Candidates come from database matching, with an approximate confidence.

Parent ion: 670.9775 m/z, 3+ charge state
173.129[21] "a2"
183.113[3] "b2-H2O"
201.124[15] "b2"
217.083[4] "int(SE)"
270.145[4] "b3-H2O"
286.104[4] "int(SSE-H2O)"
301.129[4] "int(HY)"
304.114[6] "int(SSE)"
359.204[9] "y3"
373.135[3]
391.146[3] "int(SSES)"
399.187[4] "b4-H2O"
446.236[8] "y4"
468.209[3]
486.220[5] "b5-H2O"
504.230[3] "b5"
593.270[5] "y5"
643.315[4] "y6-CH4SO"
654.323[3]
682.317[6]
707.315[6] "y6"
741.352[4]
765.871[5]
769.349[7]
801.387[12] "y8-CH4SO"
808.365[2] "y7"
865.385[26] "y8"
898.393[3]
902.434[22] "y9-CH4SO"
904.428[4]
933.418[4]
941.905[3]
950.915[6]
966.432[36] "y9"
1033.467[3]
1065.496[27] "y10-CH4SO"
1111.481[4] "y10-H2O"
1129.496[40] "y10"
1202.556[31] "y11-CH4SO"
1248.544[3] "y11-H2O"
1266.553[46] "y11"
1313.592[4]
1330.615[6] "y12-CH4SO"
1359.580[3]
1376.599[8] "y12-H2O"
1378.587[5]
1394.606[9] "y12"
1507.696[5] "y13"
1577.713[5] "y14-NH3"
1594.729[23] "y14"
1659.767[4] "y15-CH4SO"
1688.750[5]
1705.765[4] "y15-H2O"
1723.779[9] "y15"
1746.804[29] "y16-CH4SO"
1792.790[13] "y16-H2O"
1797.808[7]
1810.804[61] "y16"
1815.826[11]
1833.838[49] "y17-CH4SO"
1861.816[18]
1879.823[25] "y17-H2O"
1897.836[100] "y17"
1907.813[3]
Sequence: ISSESLQHYTGTNM[Oxidation]SPSR 99%
Modified residues: oxidation on M14; Formula: C82H131N25O32S; Theoretical neutral mass: 2009.9113 Da; Explained intensity: 86%; Protein: Cytochrome b-c1 complex subunit 2, mitochondrial-like (LOC113496410, A0A7E5VSY1); Residues: 192-209; Precursor neutral mass: 2009.911 Da; Stretches of unproven order: P16-R18

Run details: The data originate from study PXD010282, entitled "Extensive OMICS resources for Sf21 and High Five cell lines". The study covers Spodoptera frugiperda and Trichoplusia ni. The digesting enzyme was trypsin. Processing: isotope clusters collapsed and converted to charge 1; other peaks left as measured.